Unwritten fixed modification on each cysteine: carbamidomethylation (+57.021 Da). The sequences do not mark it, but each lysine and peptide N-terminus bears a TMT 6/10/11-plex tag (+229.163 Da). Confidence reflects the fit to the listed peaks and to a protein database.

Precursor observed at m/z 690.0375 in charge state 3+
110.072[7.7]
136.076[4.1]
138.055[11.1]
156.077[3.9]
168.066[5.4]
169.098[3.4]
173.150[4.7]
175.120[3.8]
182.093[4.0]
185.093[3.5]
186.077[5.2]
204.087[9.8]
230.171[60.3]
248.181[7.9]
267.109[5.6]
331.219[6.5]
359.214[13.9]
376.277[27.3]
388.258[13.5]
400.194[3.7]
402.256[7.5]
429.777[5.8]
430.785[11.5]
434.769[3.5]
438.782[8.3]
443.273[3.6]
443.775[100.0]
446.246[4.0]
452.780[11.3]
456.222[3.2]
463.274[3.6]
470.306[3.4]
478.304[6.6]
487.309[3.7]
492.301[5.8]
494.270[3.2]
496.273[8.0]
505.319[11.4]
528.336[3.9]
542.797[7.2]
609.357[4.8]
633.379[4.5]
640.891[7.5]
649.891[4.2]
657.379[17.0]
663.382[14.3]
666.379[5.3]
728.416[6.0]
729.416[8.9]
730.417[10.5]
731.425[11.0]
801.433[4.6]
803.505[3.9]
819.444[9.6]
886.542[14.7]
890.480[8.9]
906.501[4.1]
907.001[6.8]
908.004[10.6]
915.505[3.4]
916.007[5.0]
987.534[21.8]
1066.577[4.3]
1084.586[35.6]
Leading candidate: ESKT[Phospho]PPAEGQEK
Certainty: 0.99
Runners-up: none
Modified residues: phosphorylation on T4
Chemical formula: C78[13C]12H150N18[15N]3O31P
Monoisotopic mass: 2067.0858 Da
Precursor mass error: +2.4 ppm
Backbone bonds with an ion: 10 of 11
Protein: Translin-associated protein X (Tsnax, Q9QZE7)
Position in protein: 162-173
Taxon: Mus musculus
Measured neutral mass: 2067.091 Da
Residues the ladder does not order: E8-G9
Matched peaks: b4-H3PO4++ 443.78, tag ion 230.17, y8+ 1084.59, y1+ 376.28, y7+ 987.53, parent-H3PO4+++ 657.38, b4-H3PO4+ 886.54, b1+ 359.21, y2+ 505.32, y5+ 819.44, y6+ 890.48, b3++ 402.26, y8++ 542.80, a1+ 331.22, b5-H3PO4++ 492.30, y5-H2O+ 801.43, y3+ 633.38, y8-H2O+ 1066.58, b2+ 446.25, b3+ 803.51, y2-H2O+ 487.31, PA internal 169.10, y7++ 494.27

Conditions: Material from Mus musculus was analysed. Experimental condition: strain: C57BL/6J; material: pancreatic islets.